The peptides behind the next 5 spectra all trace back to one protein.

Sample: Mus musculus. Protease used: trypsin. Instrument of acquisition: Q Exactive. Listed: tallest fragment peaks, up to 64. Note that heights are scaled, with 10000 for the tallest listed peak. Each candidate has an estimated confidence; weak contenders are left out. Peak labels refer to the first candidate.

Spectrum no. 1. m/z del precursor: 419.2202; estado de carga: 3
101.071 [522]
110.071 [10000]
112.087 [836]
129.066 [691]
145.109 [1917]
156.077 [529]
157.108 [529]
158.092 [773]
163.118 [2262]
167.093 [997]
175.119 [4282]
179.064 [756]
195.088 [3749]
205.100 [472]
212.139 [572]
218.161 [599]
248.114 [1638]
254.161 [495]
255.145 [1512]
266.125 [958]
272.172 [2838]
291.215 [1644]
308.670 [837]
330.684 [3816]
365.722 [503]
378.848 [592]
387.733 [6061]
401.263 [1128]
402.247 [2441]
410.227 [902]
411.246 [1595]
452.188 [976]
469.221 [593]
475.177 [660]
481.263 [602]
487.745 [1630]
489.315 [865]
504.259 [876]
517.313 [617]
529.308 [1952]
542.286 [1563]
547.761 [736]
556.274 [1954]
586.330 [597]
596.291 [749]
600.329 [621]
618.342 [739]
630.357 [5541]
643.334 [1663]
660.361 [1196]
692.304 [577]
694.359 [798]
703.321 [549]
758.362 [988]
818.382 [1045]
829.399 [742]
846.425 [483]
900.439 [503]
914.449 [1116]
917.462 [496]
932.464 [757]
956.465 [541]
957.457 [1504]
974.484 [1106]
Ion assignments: y1 +R at 175.119; y2 +P at 272.172; y5 +TMR at 660.361; y5²⁺ at 330.684; y7 +AD at 846.425; y8 +A at 917.462; y9 +G at 974.484; y9²⁺ at 487.745; b3 +[iTRAQ4plex]-HGA at 410.227; b4 +A at 481.263; b5 +D at 596.291; y1-H2O at 157.108; y1-NH3 at 158.092; y2-H2O at 254.161; y2-NH3 at 255.145; y3-NH3 at 411.246; y4-NH3 at 542.286; y5-NH3 at 643.334; y6-NH3 at 758.362; y7-NH3 at 829.399; y8-NH3 at 900.439; y9-H2O at 956.465; y9-NH3 at 957.457; int(GA-CO) at 101.071; int(GA) at 129.066; imm H at 110.071; imm R-NH3 at 112.087; tag ion at 145.109
Ranking:
1. [iTRAQ4plex]-HGAADTMRPR [0.99]

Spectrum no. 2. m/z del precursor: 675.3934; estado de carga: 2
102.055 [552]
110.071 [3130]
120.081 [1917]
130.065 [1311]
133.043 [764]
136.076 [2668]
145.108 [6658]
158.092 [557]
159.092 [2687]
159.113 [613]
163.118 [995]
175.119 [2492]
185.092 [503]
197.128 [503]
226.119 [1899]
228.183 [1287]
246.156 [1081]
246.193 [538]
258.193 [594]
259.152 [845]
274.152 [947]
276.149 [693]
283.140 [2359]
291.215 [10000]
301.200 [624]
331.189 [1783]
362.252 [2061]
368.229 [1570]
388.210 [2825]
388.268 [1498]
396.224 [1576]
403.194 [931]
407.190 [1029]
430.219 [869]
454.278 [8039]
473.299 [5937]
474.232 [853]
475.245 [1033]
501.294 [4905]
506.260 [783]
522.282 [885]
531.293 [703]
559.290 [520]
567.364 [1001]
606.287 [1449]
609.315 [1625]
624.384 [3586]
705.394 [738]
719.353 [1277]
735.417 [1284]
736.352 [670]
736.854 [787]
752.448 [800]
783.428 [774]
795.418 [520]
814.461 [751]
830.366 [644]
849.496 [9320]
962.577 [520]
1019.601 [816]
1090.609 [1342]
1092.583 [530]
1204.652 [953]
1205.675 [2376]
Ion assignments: y1 +K[iTRAQ4plex] at 291.215; y2 +Y at 454.278; y3 +I at 567.364; y4 +G at 624.384; y5 +Q at 752.448; y6 +P at 849.496; y7 +L at 962.577; y8 +G at 1019.601; b1 +[iTRAQ4plex]-W at 331.189; b2 +G at 388.210; b3 +L at 501.294; b6 +PQG at 783.428; y5-NH3 at 735.417; a3 at 473.299; int(PQ) at 226.119; int(PQG) at 283.140; int(GLPQ) at 396.224; int(PQGIY) at 559.290; imm Y at 136.076; imm W at 159.092; tag ion at 145.108
Ranking:
1. [iTRAQ4plex]-WGLPQGIYK[iTRAQ4plex] [0.99]

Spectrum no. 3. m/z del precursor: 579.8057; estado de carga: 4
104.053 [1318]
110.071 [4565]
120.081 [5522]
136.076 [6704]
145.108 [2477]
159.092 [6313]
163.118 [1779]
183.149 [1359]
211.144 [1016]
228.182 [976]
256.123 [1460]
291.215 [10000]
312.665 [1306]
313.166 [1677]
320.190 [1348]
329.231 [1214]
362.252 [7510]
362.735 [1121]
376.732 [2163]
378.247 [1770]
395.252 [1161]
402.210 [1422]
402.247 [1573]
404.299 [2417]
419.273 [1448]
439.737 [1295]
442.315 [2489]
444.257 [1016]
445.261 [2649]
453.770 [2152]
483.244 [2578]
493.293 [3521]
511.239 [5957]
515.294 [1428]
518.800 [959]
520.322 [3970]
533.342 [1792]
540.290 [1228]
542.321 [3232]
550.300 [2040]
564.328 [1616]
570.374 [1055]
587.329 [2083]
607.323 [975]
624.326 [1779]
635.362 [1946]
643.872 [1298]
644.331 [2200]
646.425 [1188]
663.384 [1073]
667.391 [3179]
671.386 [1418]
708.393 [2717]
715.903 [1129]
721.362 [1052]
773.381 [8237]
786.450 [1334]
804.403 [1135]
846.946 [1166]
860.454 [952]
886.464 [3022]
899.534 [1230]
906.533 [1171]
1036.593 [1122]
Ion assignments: y1 +K[iTRAQ4plex] at 291.215; y2 +A at 362.252; y3 +M at 493.293; b2 +[iTRAQ4plex]-AL at 329.231; b3 +L at 442.315; b4 +Q at 570.374; b6 +SE at 786.450; b7 +I at 899.534; b8 +H at 1036.593; b8²⁺ at 518.800; b9²⁺ +H at 587.329; b10²⁺ +L at 643.872; b11²⁺ +E at 708.393; b13²⁺ +YN at 846.946; b10-NH3²⁺ at 635.362; imm M at 104.053; imm H at 110.071; imm Y at 136.076; tag ion at 145.108
Ranking:
1. [iTRAQ4plex]-ALLQSEIHHLEYNMMAK[iTRAQ4plex] [0.99]

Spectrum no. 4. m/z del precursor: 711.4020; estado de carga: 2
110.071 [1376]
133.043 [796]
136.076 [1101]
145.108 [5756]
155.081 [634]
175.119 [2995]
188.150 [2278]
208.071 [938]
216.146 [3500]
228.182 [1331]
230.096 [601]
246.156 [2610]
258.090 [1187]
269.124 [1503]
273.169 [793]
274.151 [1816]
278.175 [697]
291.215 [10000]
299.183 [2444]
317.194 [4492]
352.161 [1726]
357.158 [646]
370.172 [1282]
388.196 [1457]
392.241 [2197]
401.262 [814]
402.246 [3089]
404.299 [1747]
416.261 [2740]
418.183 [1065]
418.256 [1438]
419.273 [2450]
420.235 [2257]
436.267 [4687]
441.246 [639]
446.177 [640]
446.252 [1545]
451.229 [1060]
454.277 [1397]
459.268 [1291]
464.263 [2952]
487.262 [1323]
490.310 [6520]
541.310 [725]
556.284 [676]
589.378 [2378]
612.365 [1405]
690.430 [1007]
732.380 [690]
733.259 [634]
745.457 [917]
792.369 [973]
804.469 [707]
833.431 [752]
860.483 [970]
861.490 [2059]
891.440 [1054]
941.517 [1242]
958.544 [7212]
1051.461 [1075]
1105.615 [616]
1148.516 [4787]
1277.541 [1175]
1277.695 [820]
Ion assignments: y1 +K[iTRAQ4plex] at 291.215; y2 +Q at 419.273; y3 +A at 490.310; y4 +V at 589.378; y5 +T at 690.430; y6 +N at 804.469; y7 +G at 861.490; y8 +P at 958.544; y9 +F at 1105.615; b1 +[iTRAQ4plex]-A at 216.146; b2 +T at 317.194; b3 +F at 464.263; b6 +PGN at 732.380; b7 +T at 833.431; y2-H2O at 401.262; y2-NH3 at 402.246; y8-NH3 at 941.517; b2-H2O at 299.183; b3-H2O at 446.252; a1 at 188.150; a3 at 436.267; int(PG) at 155.081; int(PGN) at 269.124; int(PGNT) at 370.172; tag ion at 145.108
Ranking:
1. [iTRAQ4plex]-ATFPGNTVAQK[iTRAQ4plex] [0.99]

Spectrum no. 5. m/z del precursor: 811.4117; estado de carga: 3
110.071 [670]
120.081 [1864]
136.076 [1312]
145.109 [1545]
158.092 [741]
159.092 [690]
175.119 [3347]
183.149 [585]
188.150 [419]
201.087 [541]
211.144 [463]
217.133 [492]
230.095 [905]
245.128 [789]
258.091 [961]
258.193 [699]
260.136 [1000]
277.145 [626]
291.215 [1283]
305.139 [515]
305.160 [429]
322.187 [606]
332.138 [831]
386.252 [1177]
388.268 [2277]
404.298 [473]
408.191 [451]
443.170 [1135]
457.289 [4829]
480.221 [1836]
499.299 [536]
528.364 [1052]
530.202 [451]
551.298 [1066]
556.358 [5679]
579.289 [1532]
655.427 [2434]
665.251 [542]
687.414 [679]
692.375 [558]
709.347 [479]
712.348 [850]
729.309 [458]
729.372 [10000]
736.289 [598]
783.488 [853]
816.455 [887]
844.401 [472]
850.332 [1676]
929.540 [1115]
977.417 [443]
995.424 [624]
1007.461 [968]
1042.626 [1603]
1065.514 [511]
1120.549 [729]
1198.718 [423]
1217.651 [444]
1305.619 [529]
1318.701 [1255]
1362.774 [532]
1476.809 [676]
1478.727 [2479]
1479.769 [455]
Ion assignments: y1 +R at 175.119; y2 +F at 322.187; y5 +PFY at 729.372; y6 +D at 844.401; y7 +Y at 1007.461; y8 +L at 1120.549; y10 +GQ at 1305.619; b1 +[iTRAQ4plex]-L at 258.193; b2 +Q at 386.252; b3 +A at 457.289; b4 +V at 556.358; b5 +V at 655.427; b6 +Q at 783.488; y1-NH3 at 158.092; y2-NH3 at 305.160; y5-NH3 at 712.348; a4 at 528.364; int(PF-CO) at 217.133; int(PC[Carbamidomethyl]-CO) at 230.095; int(PF) at 245.128; int(PC[Carbamidomethyl]) at 258.091; int(PFY) at 408.191; int(PC[Carbamidomethyl]GQ) at 443.170; imm F at 120.081; imm Y at 136.076; tag ion at 145.109
Ranking:
1. [iTRAQ4plex]-LQAVVQSPC[Carbamidomethyl]GQLYDPFYFR [0.99]

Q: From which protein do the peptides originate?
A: Spermatogenesis associated 31 subfamily D, member 1D (Spata31d1d, E9Q5W2).

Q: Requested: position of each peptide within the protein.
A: LQAVVQSPCGQLYDPFYFR (95-113), ALLQSEIHHLEYNMMAK (502-518), WGLPQGIYK (587-595), ATFPGNTVAQK (1077-1087), HGAADTMRPR (1104-1113).

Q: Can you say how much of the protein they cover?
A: Sequence coverage is 5% (66 of 1247 residues).